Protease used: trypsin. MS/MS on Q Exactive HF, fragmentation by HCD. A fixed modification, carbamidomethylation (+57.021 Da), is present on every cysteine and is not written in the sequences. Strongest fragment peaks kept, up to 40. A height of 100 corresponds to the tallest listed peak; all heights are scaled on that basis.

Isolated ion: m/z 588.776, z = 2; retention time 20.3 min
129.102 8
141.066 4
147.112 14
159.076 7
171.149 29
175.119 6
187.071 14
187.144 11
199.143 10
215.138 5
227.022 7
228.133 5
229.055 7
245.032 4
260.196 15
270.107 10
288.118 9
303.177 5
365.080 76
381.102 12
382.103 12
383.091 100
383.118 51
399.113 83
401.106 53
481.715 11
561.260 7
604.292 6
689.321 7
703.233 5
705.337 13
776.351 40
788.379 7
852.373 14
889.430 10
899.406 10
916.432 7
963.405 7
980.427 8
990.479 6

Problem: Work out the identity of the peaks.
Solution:
159.076	a2
175.119	y1
187.071	b2
270.107	b3-H2O
288.118	b3
303.177	y2
561.260	y4
689.321	y5
776.351	y6
889.430	y7
990.479	y8

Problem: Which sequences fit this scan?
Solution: GETLSQEEQR (99%)